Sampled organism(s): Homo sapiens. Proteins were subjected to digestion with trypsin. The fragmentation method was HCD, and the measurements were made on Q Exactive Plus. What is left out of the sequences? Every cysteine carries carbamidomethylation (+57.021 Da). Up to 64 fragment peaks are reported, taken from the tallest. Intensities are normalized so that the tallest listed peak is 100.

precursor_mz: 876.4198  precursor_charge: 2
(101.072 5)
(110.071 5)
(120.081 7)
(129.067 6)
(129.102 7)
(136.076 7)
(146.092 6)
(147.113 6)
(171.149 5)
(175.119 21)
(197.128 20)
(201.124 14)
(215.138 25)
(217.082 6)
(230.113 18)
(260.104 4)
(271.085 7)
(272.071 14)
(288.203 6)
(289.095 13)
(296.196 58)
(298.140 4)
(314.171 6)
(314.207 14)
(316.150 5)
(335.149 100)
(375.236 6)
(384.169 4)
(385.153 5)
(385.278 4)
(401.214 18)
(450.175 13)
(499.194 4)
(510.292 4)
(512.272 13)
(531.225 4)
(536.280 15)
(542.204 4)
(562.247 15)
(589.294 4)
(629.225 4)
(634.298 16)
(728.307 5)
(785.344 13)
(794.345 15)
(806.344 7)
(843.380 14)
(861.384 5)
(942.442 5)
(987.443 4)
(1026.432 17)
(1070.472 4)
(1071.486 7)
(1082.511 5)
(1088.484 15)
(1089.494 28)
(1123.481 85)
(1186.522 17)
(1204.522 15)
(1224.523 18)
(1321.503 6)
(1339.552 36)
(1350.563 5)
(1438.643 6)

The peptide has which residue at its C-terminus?
Arginine, written R.

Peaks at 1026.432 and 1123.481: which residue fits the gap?
The spacing of 97.049 matches proline (P), whose residue mass is 97.053.

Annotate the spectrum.
136.076  imm. Y
175.119  y1
197.128  b2-18
201.124  internal TV
215.138  b2
217.082  internal DT
296.196  b3-18
298.140  internal VDT-18
314.171  internal VVD
314.207  b3
316.150  internal VDT
335.149  y2
450.175  y3
510.292  b5-18
562.247  y10^2
634.298  y5
806.344  y7
1026.432  y9
1123.481  y10
1224.523  y11
1339.552  y12
1438.643  y13

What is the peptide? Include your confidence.
LTVVDTPGYGDAIN[+0.9840]CR (very strong)